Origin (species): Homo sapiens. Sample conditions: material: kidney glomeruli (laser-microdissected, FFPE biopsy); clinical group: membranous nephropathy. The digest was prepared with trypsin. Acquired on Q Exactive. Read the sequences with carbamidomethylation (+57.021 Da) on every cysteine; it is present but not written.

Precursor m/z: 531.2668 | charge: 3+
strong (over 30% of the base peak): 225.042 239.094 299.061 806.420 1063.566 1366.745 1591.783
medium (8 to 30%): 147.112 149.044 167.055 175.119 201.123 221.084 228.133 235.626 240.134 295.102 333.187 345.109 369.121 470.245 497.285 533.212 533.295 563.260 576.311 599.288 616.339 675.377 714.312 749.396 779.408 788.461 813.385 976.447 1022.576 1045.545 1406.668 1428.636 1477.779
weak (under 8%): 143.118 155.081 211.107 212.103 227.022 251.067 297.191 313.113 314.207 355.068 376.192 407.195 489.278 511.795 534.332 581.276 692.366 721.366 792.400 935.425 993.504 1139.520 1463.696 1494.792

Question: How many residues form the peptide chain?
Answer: 14 residues long.

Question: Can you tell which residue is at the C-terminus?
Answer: Arginine, i.e. R.

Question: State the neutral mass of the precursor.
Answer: 1590.779 Da, calculated as (m/z − 1.00728) × 3.

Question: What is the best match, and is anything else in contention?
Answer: KGPGLYYVDEHGTR
Estimated confidence: high, 99%

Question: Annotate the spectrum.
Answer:
| m/z | ion |
|---|---|
| 1591.783 | p |
| 714.312 | y6 |
| 333.187 | y3 |
| 616.339 | b6 |
| 470.245 | y4 |
| 976.447 | y8 |
| 813.385 | y7 |
| 599.288 | y5 |
| 779.408 | b7 |
| 1406.668 | y12 |
| 175.119 | y1 |
| 235.626 | y4^2+ |
| 1463.696 | y13 |
| 581.276 | y5-H2O |
| 993.504 | b9 |
| 1139.520 | y9 |
| 407.195 | y7^2+ |

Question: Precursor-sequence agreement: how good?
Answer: The m/z calculates to 531.2670, so the error is -0.3 ppm.

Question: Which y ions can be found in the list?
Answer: y1, y3, y4, y5, y6, y7, y8, y9, y12 and y13.

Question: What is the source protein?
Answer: Proteasome subunit beta type-8 (PSMB8, P28062), residues 179 to 192.